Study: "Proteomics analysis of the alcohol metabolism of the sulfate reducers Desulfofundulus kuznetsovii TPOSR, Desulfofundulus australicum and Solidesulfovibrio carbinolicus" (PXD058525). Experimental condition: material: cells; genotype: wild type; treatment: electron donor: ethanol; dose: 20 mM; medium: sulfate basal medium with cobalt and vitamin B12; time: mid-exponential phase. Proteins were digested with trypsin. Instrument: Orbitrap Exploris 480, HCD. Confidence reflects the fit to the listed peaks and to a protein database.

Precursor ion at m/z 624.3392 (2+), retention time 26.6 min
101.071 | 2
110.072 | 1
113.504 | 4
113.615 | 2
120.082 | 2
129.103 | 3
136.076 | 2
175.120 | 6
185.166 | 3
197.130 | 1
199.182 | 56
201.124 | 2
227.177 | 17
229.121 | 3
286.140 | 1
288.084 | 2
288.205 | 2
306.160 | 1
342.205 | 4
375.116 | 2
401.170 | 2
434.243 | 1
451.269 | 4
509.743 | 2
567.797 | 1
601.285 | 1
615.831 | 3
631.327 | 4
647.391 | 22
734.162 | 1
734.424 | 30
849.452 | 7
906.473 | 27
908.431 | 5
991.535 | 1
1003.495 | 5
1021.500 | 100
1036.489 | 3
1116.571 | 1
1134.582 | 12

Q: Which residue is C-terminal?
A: That is arginine (R).

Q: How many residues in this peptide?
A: It contains 11 residues.

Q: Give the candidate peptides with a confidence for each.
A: LLDGDSPVYLR
Confidence in the match: high, 99%

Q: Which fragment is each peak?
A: y9+ at 1021.500; a2+ at 199.182; y6+ at 734.424; y8+ at 906.473; y5+ at 647.391; b2+ at 227.177; y10+ at 1134.582; y7+ at 849.452; y1+ at 175.120; y9-H2O+ at 1003.495; y3+ at 451.269; b3+ at 342.205; int LD at 229.121; p-NH3++ at 615.831; int DGD at 288.084; imm Y at 136.076; y2+ at 288.205; int LDGD at 401.170; int DGDS at 375.116; int LD-CO at 201.124; y10-H2O+ at 1116.571; y10++ at 567.797; int LDG at 286.140; y3-NH3+ at 434.243; int PV at 197.130; b6+ at 601.285

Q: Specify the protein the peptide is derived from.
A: Transketolase (C3Y92_20370, A0A4P6I673, Solidesulfovibrio carbinolicus), residues 149 to 159.